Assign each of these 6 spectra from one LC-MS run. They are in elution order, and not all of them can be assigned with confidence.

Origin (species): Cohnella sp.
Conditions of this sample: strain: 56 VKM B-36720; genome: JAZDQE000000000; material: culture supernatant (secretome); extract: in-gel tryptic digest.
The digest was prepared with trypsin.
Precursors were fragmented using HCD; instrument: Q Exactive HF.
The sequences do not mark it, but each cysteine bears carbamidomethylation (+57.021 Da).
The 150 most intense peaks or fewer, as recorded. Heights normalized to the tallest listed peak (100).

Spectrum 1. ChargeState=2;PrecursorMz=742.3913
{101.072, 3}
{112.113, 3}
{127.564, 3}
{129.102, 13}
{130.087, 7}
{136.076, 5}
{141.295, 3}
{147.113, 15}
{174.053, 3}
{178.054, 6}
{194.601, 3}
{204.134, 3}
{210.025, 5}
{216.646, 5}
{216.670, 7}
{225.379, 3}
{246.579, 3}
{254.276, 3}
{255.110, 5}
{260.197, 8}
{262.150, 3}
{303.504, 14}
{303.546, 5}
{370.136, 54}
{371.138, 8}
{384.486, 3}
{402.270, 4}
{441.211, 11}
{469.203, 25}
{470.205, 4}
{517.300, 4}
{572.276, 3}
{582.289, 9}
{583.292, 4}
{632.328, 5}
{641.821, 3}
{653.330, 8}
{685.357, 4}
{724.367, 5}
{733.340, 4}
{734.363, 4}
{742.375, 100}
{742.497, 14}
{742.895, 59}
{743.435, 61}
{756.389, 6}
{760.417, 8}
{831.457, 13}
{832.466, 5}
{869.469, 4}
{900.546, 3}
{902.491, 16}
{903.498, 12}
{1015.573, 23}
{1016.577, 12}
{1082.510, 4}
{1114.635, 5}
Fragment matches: 147.113 y1, 260.197 y2, 402.270 y4, 517.300 y5, 632.328 y6, 760.417 y7, 831.457 y8, 902.491 y9, 1015.573 y10, 1114.635 y11, 255.110 b3, 370.136 b4, 469.203 b5, 582.289 b6, 653.330 b7, 724.367 b8, 1082.510 b11, 129.102 y1-H2O, 130.087 y1-NH3, 441.211 a5, 371.138 b4 M+1, 470.205 b5 M+1, 583.292 b6 M+1, 832.466 y8 M+1, 903.498 y9 M+1, 1016.577 y10 M+1
Interpretation: [Delta:H(2)C(2)]-GGNDVLAAKDDAAIK 90%
PTMs: an acetaldehyde adduct on the N-terminus | Monoisotopic mass: 1482.7678 Da | Intensity explained: 45%

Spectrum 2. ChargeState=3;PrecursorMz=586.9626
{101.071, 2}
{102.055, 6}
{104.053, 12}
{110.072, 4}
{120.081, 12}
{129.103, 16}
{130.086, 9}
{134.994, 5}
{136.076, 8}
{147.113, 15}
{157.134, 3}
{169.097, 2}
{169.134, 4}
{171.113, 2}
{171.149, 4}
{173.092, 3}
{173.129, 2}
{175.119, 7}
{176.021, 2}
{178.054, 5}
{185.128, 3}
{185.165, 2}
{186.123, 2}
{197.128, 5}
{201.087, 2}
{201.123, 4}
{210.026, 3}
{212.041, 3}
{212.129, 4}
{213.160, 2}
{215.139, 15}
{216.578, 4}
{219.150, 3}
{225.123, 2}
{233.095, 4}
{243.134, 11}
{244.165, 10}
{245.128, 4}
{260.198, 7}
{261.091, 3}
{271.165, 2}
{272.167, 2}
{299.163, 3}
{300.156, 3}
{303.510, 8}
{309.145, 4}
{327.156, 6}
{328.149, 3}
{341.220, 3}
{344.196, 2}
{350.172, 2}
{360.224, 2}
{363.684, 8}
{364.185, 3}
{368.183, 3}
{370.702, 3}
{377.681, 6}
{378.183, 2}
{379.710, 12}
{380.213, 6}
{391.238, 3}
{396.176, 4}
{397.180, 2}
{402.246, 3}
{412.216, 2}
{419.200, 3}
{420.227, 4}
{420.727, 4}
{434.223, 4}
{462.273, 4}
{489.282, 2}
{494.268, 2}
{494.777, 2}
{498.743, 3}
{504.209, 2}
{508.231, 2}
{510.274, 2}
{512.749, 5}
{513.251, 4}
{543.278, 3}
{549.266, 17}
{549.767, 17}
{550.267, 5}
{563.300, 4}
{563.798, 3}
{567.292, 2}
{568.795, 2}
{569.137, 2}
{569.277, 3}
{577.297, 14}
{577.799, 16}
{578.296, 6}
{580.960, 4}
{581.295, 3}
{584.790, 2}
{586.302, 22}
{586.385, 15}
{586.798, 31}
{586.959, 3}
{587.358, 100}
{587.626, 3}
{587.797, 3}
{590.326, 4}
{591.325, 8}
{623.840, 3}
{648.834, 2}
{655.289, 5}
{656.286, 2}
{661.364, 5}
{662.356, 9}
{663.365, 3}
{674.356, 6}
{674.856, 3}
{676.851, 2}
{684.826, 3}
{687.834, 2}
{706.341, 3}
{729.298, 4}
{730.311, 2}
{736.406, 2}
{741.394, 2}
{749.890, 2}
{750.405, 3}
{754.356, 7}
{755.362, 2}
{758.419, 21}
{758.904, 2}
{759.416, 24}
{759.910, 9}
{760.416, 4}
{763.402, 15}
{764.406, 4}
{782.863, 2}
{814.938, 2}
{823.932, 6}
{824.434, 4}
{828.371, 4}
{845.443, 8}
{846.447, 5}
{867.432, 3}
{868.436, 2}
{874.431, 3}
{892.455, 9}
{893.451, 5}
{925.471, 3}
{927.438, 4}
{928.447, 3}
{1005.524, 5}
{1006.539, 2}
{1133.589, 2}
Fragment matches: 147.113 y1, 260.198 y2, 763.402 y7, 892.455 y8, 1005.524 y9, 749.890 y13++, 261.091 b2, 655.289 b5, 328.149 b5++, 754.356 b6, 377.681 b6++, 867.432 b7, 434.223 b7++, 498.743 b8++, 129.103 y1-H2O, 130.086 y1-NH3, 674.356 y6-H2O, 874.431 y8-H2O, 494.268 y9-H2O++, 676.851 y12-H2O++, 741.394 y13-NH3++, 508.231 b4-H2O, 233.095 a2, 580.960 p-H2O+++, 102.055 imm. E, 104.053 imm. M, 110.072 imm. H, 378.183 b6++ M+1, 581.295 p-H2O+++ M+1, 755.362 b6 M+1, 764.406 y7 M+1, 868.436 b7 M+1, 893.451 y8 M+1
Interpretation: MEKHEVLEAAE[Methyl]AM[Oxidation]IK 85%
PTMs: methylation on E11 and oxidation on M13 | Monoisotopic mass: 1757.8692 Da | Intensity explained: 20%

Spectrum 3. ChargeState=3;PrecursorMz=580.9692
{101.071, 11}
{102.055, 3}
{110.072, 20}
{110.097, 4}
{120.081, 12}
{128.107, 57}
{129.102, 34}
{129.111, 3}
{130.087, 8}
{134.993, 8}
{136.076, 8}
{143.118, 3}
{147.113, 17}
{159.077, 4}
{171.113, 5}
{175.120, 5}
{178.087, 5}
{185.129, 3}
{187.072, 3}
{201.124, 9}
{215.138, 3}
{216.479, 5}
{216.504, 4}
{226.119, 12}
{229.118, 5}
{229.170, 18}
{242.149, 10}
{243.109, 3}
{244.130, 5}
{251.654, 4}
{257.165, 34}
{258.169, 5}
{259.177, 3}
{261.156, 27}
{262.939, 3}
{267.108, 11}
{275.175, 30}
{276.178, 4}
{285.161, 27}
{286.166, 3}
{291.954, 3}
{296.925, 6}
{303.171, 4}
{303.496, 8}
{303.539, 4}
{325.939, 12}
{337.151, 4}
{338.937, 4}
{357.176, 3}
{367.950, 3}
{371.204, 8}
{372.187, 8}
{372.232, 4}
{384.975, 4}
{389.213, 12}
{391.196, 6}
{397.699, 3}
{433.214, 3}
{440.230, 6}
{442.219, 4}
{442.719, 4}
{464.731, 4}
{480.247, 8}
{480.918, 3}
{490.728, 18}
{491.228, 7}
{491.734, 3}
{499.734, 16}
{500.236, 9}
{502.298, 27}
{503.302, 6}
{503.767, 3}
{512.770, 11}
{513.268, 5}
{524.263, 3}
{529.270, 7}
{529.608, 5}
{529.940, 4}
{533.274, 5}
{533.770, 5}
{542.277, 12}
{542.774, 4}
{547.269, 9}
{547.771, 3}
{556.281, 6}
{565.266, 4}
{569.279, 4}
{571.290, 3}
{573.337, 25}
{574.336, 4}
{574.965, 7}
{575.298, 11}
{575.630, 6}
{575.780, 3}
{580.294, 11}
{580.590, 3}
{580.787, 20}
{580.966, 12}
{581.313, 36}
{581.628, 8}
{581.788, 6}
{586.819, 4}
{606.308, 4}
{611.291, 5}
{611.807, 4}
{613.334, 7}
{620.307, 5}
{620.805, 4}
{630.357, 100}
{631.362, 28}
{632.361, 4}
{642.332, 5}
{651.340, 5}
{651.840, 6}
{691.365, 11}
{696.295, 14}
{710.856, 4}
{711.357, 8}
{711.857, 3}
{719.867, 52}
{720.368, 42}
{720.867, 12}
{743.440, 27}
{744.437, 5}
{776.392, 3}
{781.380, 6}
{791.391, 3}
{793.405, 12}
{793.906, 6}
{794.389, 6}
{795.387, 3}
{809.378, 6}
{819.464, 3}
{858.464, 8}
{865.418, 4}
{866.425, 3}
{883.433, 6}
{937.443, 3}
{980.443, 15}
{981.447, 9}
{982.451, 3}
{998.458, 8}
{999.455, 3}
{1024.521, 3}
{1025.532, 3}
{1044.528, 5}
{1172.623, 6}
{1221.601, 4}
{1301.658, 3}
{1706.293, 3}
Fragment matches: 147.113 y1, 261.156 y2, 389.213 y3, 502.298 y4, 251.654 y4++, 573.337 y5, 630.357 y6, 743.440 y7, 858.464 y8, 1044.528 y10, 1172.623 y11, 586.819 y11++, 1301.658 y12, 651.340 y12++, 719.867 y13++, 480.247 y13+++, 793.405 y14++, 529.270 y14+++, 303.171 b2, 440.230 b3, 569.279 b4, 883.433 b7, 442.219 b7++, 998.458 b8, 499.734 b8++, 556.281 b9++, 620.307 b11++, 129.102 y1-H2O, 130.087 y1-NH3, 244.130 y2-NH3, 371.204 y3-H2O, 372.187 y3-NH3, 613.334 y6-NH3, 642.332 y12-H2O++, 710.856 y13-H2O++, 711.357 y13-NH3++, 285.161 b2-H2O, 794.389 b6-H2O, 397.699 b6-H2O++, 865.418 b7-H2O, 433.214 b7-H2O++, 980.443 b8-H2O, 490.728 b8-H2O++, 547.269 b9-H2O++, 575.780 b10-H2O++, 1221.601 b11-H2O, 611.291 b11-H2O++, 128.107 a1, 275.175 a2, 574.965 p-H2O+++, 575.298 p-NH3+++, 580.966 p+++, 143.118 internal LG-CO, 159.077 internal DA-CO, 171.113 internal LG, 185.129 internal AL, 187.072 internal DA, 201.124 internal DL-CO, 229.118 internal DL, 242.149 internal LQ, 243.109 internal QN, 267.108 internal HE, 357.176 internal ADLG, 101.071 imm. Q, 102.055 imm. E, 110.072 imm. H, 120.081 imm. F, 129.111 a1 M+1, 276.178 a2 M+1, 286.166 b2-H2O M+1, 442.719 b7++ M+1, 491.228 b8-H2O++ M+1, 491.734 b8-H2O++ M+2, 500.236 b8++ M+1, 503.302 y4 M+1, 529.608 y14+++ M+1, 529.940 y14+++ M+2, 547.771 b9-H2O++ M+1, 574.336 y5 M+1, 575.630 p-NH3+++ M+1, 620.805 b11++ M+1, 631.362 y6 M+1, 632.361 y6 M+2, 651.840 y12++ M+1, 711.857 y13-NH3++ M+1, 720.368 y13++ M+1, 720.867 y13++ M+2, 744.437 y7 M+1, 793.906 y14++ M+1, 795.387 b6-H2O M+1, 866.425 b7-H2O M+1, 981.447 b8-H2O M+1, 982.451 b8-H2O M+2, 999.455 b8 M+1
Interpretation: [Acetyl]-LFHEKDADLGALQNK 85%
PTMs: acetylation on the N-terminus | Monoisotopic mass: 1739.8842 Da | Intensity explained: 72%

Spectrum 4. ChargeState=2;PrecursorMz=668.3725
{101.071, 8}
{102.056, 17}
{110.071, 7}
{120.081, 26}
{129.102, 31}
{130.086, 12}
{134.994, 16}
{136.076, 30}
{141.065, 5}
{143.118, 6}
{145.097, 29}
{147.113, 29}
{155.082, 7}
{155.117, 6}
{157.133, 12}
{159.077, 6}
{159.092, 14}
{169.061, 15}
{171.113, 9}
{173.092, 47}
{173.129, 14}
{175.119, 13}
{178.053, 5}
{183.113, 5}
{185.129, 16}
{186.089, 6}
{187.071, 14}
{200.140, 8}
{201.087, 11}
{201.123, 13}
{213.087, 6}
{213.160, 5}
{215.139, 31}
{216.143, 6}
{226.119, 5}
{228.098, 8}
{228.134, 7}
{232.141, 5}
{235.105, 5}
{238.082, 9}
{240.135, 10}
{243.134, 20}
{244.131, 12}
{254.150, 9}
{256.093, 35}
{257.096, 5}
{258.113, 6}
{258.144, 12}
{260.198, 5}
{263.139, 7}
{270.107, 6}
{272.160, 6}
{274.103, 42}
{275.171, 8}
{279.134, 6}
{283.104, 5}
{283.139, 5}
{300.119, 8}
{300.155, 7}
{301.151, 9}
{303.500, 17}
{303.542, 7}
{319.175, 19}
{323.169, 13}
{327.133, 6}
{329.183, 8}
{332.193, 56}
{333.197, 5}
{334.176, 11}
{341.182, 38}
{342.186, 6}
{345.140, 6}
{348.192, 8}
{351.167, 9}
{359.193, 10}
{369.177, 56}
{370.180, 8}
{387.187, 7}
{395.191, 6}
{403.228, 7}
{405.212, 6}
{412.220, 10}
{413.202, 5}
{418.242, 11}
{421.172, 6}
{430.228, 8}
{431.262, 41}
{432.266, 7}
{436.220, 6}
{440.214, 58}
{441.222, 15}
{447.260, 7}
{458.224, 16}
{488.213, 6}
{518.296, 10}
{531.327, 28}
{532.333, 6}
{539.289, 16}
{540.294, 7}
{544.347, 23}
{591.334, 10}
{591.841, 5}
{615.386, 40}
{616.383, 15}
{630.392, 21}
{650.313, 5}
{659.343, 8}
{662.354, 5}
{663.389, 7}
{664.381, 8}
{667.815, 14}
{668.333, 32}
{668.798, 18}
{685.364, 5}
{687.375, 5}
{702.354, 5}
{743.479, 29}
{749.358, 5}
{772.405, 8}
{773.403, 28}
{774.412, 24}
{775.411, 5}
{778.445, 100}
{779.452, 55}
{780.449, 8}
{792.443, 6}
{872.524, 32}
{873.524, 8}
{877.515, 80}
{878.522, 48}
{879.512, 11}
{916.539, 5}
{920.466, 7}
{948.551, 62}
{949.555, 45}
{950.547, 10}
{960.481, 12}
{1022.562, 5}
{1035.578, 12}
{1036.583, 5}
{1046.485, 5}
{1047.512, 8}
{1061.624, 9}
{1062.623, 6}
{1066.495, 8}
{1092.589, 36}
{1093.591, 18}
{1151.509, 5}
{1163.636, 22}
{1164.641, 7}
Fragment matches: 147.113 y1, 275.171 y2, 332.193 y3, 431.262 y4, 544.347 y5, 615.386 y6, 778.445 y7, 877.515 y8, 948.551 y9, 531.327 y10++, 187.071 b2, 274.103 b3, 387.187 b4, 458.224 b5, 129.102 y1-H2O, 130.086 y1-NH3, 258.144 y2-NH3, 169.061 b2-H2O, 256.093 b3-H2O, 369.177 b4-H2O, 440.214 b5-H2O, 102.056 a1, 159.077 a2, 359.193 a4, 430.228 a5, 143.118 internal AV-CO, 157.133 internal LA-CO, 171.113 internal AV, 173.129 internal SL-CO, 183.113 internal SL-H2O, 185.129 internal LA, 186.089 internal GQ, 201.123 internal SL, 213.160 internal IV, 254.150 internal SLA-H2O, 263.139 internal VY, 272.160 internal SLA, 329.183 internal GSLA, 334.176 internal AVY, 348.192 internal YAI, 405.212 internal AVYA, 447.260 internal LAVY, 101.071 imm. Q, 136.076 imm. Y, 257.096 b3-H2O M+1, 333.197 y3 M+1, 370.180 b4-H2O M+1, 432.266 y4 M+1, 441.222 b5-H2O M+1, 779.452 y7 M+1, 780.449 y7 M+2, 878.522 y8 M+1, 949.555 y9 M+1
Interpretation: EGSLAVYAIVGQK selected as M+1 99%
PTMs: none | Monoisotopic mass: 1333.7242 Da | Intensity explained: 52%

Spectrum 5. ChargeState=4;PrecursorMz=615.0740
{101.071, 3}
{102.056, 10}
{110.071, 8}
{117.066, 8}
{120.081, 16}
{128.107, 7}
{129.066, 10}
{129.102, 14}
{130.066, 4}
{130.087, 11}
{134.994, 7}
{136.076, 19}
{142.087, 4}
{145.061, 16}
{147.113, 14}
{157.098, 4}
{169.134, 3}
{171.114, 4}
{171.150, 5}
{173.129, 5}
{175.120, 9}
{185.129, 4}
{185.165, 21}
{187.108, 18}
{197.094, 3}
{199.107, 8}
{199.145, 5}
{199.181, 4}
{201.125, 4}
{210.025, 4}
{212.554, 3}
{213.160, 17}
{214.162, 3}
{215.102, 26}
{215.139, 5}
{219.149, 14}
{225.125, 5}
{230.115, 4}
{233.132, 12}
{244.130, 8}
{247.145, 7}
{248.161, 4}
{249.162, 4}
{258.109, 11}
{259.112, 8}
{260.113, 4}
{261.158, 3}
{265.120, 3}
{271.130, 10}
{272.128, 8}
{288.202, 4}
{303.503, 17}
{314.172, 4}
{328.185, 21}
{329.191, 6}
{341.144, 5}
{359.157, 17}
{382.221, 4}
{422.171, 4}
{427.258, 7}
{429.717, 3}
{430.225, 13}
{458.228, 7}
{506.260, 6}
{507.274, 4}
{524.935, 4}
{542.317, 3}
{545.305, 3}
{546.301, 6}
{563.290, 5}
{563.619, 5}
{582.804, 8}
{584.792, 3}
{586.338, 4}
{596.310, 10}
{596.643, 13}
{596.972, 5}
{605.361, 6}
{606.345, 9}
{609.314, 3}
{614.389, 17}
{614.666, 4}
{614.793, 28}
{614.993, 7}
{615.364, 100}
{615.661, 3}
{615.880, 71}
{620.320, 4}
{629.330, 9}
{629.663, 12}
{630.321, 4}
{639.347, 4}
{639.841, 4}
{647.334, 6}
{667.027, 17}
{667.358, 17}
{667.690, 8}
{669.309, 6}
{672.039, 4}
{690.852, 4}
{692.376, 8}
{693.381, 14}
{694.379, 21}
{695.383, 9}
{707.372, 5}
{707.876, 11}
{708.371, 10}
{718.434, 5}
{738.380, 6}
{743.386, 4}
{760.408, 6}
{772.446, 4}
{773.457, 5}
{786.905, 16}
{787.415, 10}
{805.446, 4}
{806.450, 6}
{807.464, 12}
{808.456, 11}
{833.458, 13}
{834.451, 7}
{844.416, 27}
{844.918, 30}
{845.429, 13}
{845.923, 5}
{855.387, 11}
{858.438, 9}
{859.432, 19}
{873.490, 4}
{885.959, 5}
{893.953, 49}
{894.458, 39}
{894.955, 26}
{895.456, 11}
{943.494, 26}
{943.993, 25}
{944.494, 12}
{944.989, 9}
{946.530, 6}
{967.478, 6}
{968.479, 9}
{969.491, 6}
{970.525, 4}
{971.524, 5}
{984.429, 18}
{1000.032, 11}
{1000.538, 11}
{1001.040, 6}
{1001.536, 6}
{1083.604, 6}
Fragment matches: 175.120 y1, 718.434 y6, 833.458 y7, 946.530 y8, 1083.604 y9, 639.347 y11++, 707.876 y12++, 743.386 y13++, 786.905 y14++, 524.935 y14+++, 844.416 y15++, 563.290 y15+++, 893.953 y16++, 596.310 y16+++, 943.494 y17++, 629.330 y17+++, 1000.032 y18++, 667.027 y18+++, 738.380 y20+++, 145.061 b2, 244.130 b3, 359.157 b4, 458.228 b5, 971.524 b10, 341.144 b4-H2O, 117.066 a2, 314.172 internal VDV, 328.185 internal DVL, 427.258 internal VDVL, 110.071 imm. H, 329.191 internal DVL M+1, 563.619 y15+++ M+1, 596.643 y16+++ M+1, 596.972 y16+++ M+2, 629.663 y17+++ M+1, 667.358 y18+++ M+1, 667.690 y18+++ M+2, 708.371 y12++ M+1, 844.918 y15++ M+1, 894.458 y16++ M+1, 894.955 y16++ M+2, 895.456 y16++ M+3, 943.993 y17++ M+1, 944.494 y17++ M+2, 944.989 y17++ M+3, 1000.538 y18++ M+1, 1001.040 y18++ M+2, 1001.536 y18++ M+3
Interpretation: SGVDVLVVDSAHGHHIDIVTMVR selected as M+1 99%
PTMs: none | Monoisotopic mass: 2455.2642 Da | Intensity explained: 38%

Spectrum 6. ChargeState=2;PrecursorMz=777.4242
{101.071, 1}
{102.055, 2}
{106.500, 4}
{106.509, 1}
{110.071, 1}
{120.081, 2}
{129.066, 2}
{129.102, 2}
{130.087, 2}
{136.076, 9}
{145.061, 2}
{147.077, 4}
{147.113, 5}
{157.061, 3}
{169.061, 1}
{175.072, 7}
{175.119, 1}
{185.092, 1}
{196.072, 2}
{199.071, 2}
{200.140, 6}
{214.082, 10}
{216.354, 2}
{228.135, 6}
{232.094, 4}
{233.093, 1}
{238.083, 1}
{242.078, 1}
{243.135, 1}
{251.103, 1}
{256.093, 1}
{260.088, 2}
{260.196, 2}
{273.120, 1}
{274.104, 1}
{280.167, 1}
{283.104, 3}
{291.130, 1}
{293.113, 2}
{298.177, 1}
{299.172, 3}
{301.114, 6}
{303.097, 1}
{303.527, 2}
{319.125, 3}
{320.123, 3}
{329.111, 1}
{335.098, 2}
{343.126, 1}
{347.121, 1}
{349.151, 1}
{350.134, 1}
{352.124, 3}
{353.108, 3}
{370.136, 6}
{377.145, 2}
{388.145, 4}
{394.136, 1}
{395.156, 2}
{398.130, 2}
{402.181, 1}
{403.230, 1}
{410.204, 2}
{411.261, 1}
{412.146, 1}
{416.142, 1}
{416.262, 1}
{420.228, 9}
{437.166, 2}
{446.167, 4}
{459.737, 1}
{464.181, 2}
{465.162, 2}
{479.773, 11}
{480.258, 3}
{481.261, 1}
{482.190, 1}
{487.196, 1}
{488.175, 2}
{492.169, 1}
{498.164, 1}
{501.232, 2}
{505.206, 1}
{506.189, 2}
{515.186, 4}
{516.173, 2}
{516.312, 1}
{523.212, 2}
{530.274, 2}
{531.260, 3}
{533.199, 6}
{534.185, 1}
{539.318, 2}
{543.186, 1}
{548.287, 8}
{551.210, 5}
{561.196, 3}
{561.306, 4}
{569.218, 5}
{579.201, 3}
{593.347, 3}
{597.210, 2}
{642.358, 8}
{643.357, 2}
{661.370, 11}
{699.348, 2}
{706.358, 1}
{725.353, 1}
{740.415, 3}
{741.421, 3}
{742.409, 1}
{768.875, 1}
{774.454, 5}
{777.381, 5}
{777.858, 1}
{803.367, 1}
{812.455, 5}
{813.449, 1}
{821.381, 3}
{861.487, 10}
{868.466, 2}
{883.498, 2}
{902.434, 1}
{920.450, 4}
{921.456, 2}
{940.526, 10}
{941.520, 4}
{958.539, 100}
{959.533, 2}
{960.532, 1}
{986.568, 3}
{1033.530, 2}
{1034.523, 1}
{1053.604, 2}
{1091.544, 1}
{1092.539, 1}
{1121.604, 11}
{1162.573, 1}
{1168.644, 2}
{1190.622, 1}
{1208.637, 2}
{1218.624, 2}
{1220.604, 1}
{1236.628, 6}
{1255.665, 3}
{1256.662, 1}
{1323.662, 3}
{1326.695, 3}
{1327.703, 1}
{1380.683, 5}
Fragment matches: 175.119 y1, 416.262 y3, 642.358 y5, 812.455 y7, 883.498 y8, 940.526 y9, 1053.604 y10, 1168.644 y11, 1255.665 y12, 1326.695 y13, 228.135 b2, 299.172 b3, 501.232 b5, 725.353 b8-NH3, 200.140 a2, 101.071 imm. Q, 102.055 imm. E, 643.357 y5 M+1, 1256.662 y12 M+1, 1327.703 y13 M+1
Interpretation: NIASDLGAAVPELQR 80%